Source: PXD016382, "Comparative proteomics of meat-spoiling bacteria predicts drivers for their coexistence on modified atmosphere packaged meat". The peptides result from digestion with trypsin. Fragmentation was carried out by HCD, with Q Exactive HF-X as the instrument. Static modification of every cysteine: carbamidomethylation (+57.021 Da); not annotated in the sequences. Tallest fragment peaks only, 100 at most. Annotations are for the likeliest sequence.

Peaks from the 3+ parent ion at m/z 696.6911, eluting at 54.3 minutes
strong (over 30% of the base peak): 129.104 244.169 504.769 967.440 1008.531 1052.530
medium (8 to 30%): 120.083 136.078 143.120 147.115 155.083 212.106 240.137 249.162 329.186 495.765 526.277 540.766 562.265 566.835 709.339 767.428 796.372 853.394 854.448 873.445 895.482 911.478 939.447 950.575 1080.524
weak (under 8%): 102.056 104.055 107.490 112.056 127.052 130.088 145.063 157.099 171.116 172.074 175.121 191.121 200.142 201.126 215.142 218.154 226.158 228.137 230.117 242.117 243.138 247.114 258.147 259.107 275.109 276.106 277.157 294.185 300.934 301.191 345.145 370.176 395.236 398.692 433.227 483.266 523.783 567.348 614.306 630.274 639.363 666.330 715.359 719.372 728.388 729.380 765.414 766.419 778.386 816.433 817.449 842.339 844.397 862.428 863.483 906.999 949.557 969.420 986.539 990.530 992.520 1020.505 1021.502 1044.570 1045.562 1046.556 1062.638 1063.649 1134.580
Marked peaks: y1 (147.115) | y2 (294.185) | y3 (395.236) | y4 (526.277) | y5 (639.363) | y7 (767.428) | y8 (854.448) | y9 (911.478) | y10 (1008.531) | y10 2+ (504.769) | b3 (433.227) | b4 (562.265) | b5 (709.339) | b6 (796.372) | b6 2+ (398.692) | b7 (853.394) | b8 (967.440) | b9 (1080.524) | b9 2+ (540.766) | y1-H2O (129.104) | y1-NH3 (130.088) | y2-NH3 (277.157) | y10-H2O (990.530) | y10-H2O 2+ (495.765) | a8 (939.447) | a9 (1052.530) | internal SG-H2O (127.052) | internal SG (145.063) | internal PG (155.083) | internal GN (172.074) | internal NI-CO (200.142) | internal NI (228.137) | internal PGS (242.117) | internal SGN (259.107) | internal SGAL (329.186) | internal PGSGA (370.176) | internal PGSGAL (483.266) | immonium E (102.056) | immonium M (104.055) | immonium F (120.083)
ID: RFEEFSGNIPGSGALMTFK
Probability: 99%
Formula: C94H142N24O28S; Theoretical neutral mass: 2087.0146 Da; Precursor mass error: +17.6 ppm; Backbone bonds with an ion: 15 of 18; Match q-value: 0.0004; Measured neutral mass: 2087.051 Da; Residues the ladder does not order: R1-E3, G13-A14